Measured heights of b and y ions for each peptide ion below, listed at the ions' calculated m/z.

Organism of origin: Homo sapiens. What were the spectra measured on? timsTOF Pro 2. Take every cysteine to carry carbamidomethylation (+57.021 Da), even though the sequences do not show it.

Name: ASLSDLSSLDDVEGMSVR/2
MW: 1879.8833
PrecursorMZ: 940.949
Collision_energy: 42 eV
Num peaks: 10
272.160 61 b3
361.219 41 y3
474.219 71 b5
492.260 59 y4
549.281 100 y5
761.368 73 b8
874.452 41 b9
989.479 33 b10
1207.562 44 y11
1294.594 70 y12

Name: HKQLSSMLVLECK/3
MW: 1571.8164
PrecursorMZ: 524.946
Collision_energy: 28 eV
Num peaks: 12
266.161 33 b2
307.143 85 y2
436.186 76 y3
463.250 52 b8++
549.270 100 y4
590.309 13 y10++
594.336 11 b5
648.339 62 y5
761.423 62 y6
892.463 35 y7
925.492 73 b8
1024.561 11 b9

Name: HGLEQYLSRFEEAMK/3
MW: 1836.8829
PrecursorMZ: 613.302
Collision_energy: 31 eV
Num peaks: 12
437.214 72 b4
478.233 75 y4
542.780 25 b9++
565.273 69 b5
680.836 60 b11++
728.336 37 b6
745.357 65 b12++
780.876 77 b13++
850.919 100 y14++
997.477 37 y8
1110.561 48 y9
1273.625 15 y10

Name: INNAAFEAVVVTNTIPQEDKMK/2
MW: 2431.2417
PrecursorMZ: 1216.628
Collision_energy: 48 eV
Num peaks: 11
342.177 100 b3
406.248 96 y3
413.214 38 b4
875.429 85 y7
930.468 88 b9
988.513 38 y8
1029.536 100 b10
1229.652 92 b12
1304.651 38 y11
1403.720 46 y12
1502.788 85 y13

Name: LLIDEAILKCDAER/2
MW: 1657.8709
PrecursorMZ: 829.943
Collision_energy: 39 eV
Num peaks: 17
375.199 19 y3
455.286 89 b4
490.226 49 y4
584.329 64 b5
650.256 16 y5
655.366 33 b6
768.450 37 b7
778.351 37 y6
881.534 14 b8
891.435 100 y7
1004.519 14 y8
1009.629 61 b9
1075.556 71 y9
1204.599 66 y10
1284.687 14 b11
1319.626 16 y11
1432.710 16 y12

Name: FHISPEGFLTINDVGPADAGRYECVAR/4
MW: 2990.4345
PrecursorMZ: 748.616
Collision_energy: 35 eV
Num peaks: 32
285.135 74 b2
384.687 46 b7++
398.219 46 b3
458.222 41 b8++
485.251 100 b4
505.255 8 y4
505.745 59 y8++
514.764 77 b9++
541.264 74 y9++
565.287 20 b10++
582.303 50 b5
598.777 18 y10++
621.830 24 b11++
634.296 26 y11++
634.298 48 y5
682.822 40 y12++
711.333 41 y13++
711.346 44 b6
736.364 33 b13++
760.867 70 y14++
768.367 70 b7
818.381 63 y15++
875.402 51 y16++
915.436 59 b8
931.944 44 y17++
982.468 22 y18++
1028.520 42 b9
1039.010 69 y19++
1112.544 61 y20++
1129.568 46 b10
1141.055 18 y21++
1179.579 9 b22++

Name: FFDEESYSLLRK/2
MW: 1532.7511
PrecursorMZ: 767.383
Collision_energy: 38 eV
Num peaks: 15
295.144 22 b2
410.171 100 b3
416.298 44 y3
529.382 24 y4
539.214 29 b4
616.414 53 y5
668.256 22 b5
755.288 11 b6
779.477 34 y6
866.509 42 y7
995.552 38 y8
1124.595 12 y9
1239.622 48 y10
1386.690 19 y11
1387.653 6 b11

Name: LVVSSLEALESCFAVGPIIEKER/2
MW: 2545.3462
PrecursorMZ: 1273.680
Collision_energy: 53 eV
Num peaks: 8
912.540 29 b9
941.541 13 y8
1040.610 100 y9
1041.583 74 b10
1111.647 21 y10
1505.778 56 y13
1605.819 13 b15
1662.841 38 b16

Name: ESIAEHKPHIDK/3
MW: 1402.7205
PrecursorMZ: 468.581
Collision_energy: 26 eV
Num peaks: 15
262.140 24 y2
305.171 47 y5++
375.224 72 y3
437.748 68 y7++
502.270 44 y8++
512.283 23 y4
537.788 56 y9++
594.330 81 y10++
609.336 100 y5
629.315 28 b11++
637.846 7 y11++
667.305 7 b6
737.430 31 y6
874.489 8 y7
1074.569 7 y9